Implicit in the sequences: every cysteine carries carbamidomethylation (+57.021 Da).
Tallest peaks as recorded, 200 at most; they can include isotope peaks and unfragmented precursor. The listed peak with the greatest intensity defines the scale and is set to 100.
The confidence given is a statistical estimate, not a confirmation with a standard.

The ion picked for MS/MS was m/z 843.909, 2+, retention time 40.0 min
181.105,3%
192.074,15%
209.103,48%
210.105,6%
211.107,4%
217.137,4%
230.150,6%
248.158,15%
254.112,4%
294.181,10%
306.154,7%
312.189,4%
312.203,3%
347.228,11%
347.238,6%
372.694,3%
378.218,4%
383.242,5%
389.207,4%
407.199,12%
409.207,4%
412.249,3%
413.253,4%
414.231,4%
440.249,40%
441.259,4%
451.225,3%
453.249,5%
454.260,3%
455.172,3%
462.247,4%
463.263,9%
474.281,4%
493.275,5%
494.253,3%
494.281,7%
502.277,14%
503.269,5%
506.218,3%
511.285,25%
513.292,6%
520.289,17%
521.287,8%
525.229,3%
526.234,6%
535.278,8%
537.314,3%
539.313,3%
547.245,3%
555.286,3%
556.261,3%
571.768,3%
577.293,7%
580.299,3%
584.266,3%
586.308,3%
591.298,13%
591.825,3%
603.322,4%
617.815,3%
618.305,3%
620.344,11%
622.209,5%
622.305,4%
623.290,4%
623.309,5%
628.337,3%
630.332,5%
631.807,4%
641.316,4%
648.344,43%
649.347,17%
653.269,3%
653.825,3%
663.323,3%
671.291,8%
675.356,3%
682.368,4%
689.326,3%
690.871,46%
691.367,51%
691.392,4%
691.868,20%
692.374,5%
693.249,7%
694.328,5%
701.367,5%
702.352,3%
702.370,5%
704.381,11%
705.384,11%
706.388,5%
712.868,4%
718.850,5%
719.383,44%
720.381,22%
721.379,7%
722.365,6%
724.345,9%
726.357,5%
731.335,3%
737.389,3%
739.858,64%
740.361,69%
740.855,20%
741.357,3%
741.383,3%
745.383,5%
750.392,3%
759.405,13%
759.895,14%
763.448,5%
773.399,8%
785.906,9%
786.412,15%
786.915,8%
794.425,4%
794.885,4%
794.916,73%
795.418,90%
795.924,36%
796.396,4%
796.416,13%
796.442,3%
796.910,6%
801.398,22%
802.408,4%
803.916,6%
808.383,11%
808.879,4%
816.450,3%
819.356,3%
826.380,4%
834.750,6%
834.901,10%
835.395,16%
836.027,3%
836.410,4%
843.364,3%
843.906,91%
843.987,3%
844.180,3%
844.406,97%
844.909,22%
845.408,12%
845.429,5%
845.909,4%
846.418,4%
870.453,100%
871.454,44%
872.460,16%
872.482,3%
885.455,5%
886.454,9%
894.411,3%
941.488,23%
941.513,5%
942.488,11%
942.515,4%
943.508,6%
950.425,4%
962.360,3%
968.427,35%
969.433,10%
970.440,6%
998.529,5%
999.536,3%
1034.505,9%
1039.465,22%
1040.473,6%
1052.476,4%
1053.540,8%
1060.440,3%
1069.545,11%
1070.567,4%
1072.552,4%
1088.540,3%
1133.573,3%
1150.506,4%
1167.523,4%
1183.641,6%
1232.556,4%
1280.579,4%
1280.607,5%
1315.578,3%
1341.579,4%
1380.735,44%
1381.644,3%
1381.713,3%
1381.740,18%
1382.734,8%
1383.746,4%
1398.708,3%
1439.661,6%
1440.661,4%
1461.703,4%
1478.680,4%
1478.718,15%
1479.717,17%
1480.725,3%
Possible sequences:
#1 AHPTLQAPS[+79.9663]LEDVTK	confident, 99%
Chemical formula: C70H116N19O27P; Calculated monoisotopic mass: 1685.8026 Da; Cleavages seen: 12 of 14; Protein: Rho guanine nucleotide exchange factor 17 (ARHGEF17, Q96PE2); Residues: 994-1008; Stretches of unproven order: P8-S9, T14-K15
Labelled peaks:
- 181.11: a2
- 209.10: b2
- 210.11: b2 13C
- 230.15: y2-H2O
- 248.16: y2
- 294.18: internal PTL-H2O
- 306.15: b3
- 312.19: internal PTL
- 347.23: y3
- 407.20: b4
- 414.23: internal TLQA
- 440.25: internal PTLQ
- 462.25: y4
- 502.28: b5-H2O
- 511.29: internal PTLQA
- 520.29: b5
- 521.29: b5 13C
- 535.28: y10-H3PO4++
- 584.27: y10++
- 591.30: y5
- 591.83: y11-H3PO4++
- 622.21: internal PS[+79.9663]LED
- 630.33: b6-H2O
- 631.81: y11-H2O++
- 648.34: b6
- 649.35: b6 13C
- 690.87: y13-H3PO4++
- 691.37: y13-H3PO4++ 13C
- 691.87: y13-H3PO4++ 13C2
- 692.37: y13-H3PO4++ 13C3
- 701.37: b7-H2O
- 702.35: b7-NH3
- 704.38: y6
- 719.38: b7
- 720.38: b7 13C
- 721.38: b7 13C2
- 731.34: y13-NH3++
- 739.86: y13++
- 740.36: y13++ 13C
- 759.41: y14-H3PO4++
- 773.40: y7-H3PO4
- 794.92: parent-H3PO4++
- 795.42: parent-H3PO4++ 13C
- 795.92: parent-H3PO4++ 13C2
- 808.38: y14++
- 808.88: y14++ 13C
- 834.90: parent-H2O++
- 835.40: parent-NH3++
- 843.91: parent++
- 844.41: parent++ 13C
- 844.91: parent++ 13C2
- 845.41: parent++ 13C3
- 870.45: y8-H3PO4
- 871.45: y8-H3PO4 13C
- 872.46: y8-H3PO4 13C2
- 885.46: b9-H3PO4
- 941.49: y9-H3PO4
- 942.49: y9-H3PO4 13C
- 950.43: y8-H2O
- 968.43: y8
- 969.43: y8 13C
- 970.44: y8 13C2
- 998.53: b10-H3PO4
- 999.54: b10-H3PO4 13C
- 1039.47: y9
- 1040.47: y9 13C
- 1069.55: y10-H3PO4
- 1150.51: y10-NH3
- 1167.52: y10
- 1280.61: y11
- 1380.74: y13-H3PO4
- 1381.64: y12
- 1381.74: y13-H3PO4 13C
- 1382.73: y13-H3PO4 13C2
- 1383.75: y13-H3PO4 13C3
- 1439.66: b13
- 1440.66: b13 13C
- 1461.70: y13-NH3
- 1478.72: y13
- 1479.72: y13 13C
- 1480.73: y13 13C2

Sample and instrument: The sample under study is from Homo sapiens. Protease: trypsin. The spectra were recorded on autoflex.